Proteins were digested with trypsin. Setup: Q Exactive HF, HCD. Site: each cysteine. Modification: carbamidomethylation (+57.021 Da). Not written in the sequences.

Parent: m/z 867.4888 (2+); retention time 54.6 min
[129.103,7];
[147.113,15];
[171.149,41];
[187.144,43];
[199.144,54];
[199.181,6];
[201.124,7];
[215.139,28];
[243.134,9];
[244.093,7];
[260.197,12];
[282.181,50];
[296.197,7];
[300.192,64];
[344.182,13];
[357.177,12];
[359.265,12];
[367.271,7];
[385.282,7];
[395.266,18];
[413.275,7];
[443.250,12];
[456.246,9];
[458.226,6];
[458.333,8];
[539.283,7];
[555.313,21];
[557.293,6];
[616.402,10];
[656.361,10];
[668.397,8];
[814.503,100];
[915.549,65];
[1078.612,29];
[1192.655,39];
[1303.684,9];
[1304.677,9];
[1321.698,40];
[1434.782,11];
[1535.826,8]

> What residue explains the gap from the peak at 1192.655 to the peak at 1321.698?
Observed difference: 129.043. Matching residue: glutamate (E). Residue mass: 129.043.

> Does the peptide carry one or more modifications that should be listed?
No, none to report.

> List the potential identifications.
- VVTIENYTPTGTVVIK | 99%

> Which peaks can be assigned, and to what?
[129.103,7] [y1-H2O];
[147.113,15] [y1];
[171.149,41] [a2];
[187.144,43] [internal TI-CO];
[199.144,54] [b2];
[199.181,6] [?];
[201.124,7] [internal VT];
[215.139,28] [internal TI];
[243.134,9] [internal IE];
[244.093,7] [internal EN];
[260.197,12] [y2];
[282.181,50] [b3-H2O];
[296.197,7] [?];
[300.192,64] [b3];
[344.182,13] [internal TIE];
[357.177,12] [internal IEN];
[359.265,12] [y3];
[367.271,7] [?];
[385.282,7] [a4];
[395.266,18] [b4-H2O];
[413.275,7] [b4];
[443.250,12] [internal VTIE];
[456.246,9] [internal PTGTV];
[458.226,6] [internal TIEN];
[458.333,8] [y4];
[539.283,7] [?];
[555.313,21] [internal PTGTVV];
[557.293,6] [?];
[616.402,10] [y6];
[656.361,10] [b6];
[668.397,8] [?];
[814.503,100] [y8];
[915.549,65] [y9];
[1078.612,29] [y10];
[1192.655,39] [y11];
[1303.684,9] [y12-H2O];
[1304.677,9] [y12-NH3];
[1321.698,40] [y12];
[1434.782,11] [y13];
[1535.826,8] [y14]

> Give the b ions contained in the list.
b2, b3, b4 and b6.